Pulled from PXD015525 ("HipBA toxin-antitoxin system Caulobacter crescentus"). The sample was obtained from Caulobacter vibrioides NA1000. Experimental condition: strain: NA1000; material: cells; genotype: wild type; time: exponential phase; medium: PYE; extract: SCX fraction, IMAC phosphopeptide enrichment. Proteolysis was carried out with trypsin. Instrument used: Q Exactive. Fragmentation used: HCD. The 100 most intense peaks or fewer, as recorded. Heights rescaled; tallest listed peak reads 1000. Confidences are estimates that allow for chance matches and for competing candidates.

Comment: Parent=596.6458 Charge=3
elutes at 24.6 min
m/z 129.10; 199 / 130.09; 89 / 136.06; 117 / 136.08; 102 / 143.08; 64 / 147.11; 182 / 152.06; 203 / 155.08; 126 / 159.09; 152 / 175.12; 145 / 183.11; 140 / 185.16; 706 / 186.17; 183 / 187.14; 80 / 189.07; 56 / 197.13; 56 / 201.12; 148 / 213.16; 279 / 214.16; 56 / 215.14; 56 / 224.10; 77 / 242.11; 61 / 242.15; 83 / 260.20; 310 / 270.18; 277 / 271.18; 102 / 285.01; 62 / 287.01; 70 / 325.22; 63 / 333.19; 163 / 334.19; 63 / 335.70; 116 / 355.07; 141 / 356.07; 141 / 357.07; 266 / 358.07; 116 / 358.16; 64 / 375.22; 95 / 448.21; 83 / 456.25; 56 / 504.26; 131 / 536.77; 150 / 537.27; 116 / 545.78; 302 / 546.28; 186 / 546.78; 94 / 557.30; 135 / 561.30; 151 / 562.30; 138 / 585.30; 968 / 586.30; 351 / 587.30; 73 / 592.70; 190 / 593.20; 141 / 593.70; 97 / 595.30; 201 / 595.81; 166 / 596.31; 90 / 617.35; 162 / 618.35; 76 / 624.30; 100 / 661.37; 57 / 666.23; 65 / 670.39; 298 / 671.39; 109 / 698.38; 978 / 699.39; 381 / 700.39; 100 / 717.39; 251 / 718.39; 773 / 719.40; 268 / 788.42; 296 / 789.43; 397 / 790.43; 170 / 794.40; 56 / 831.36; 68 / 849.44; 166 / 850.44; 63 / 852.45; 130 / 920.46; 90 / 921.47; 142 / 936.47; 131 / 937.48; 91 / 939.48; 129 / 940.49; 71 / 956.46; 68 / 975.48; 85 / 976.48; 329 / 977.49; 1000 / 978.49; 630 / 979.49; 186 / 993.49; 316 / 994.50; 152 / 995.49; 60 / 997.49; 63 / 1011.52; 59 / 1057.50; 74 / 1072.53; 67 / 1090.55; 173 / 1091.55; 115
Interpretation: LREGELPGSMTLEDLK - confident
Precursor mass error: +1.2 ppm; Explained intensity: 49%; Bonds covered: 12 of 15; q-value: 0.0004; Species: Caulobacter vibrioides; Precursor neutral mass: 1786.916 Da
Interpreted peaks: 129.10 [y1-H2O], 130.09 [y1-NH3], 147.11 [y1], 155.08 [internal PG], 187.14 [internal TL-CO], 197.13 [internal TL-H2O], 215.14 [internal TL], 224.10 [internal PGS-H2O], 242.11 [internal PGS], 260.20 [y2], 358.16 [internal LED], 375.22 [y3], 456.25 [b4], 504.26 [y4], 536.77 [y10-H2O²⁺], 537.27 [y10-H2O²⁺ iso1], 545.78 [y10²⁺], 546.28 [y10²⁺ iso1], 546.78 [y10²⁺ iso2], 557.30 [a5], 585.30 [b5], 586.30 [b5 iso1], 617.35 [y5], 618.35 [y5 iso1], 670.39 [a6], 671.39 [a6 iso1], 698.38 [b6], 699.39 [b6 iso1], 700.39 [b6 iso2], 718.39 [y6], 719.40 [y6 iso1], 849.44 [y7], 850.44 [y7 iso1], 852.45 [b8], 921.47 [b9-H2O], 936.47 [y8], 937.48 [y8 iso1], 939.48 [b9], 940.49 [b9 iso1], 975.48 [y9-H2O], 993.49 [y9], 994.50 [y9 iso1], 1072.53 [y10-H2O], 1090.55 [y10], 1091.55 [y10 iso1]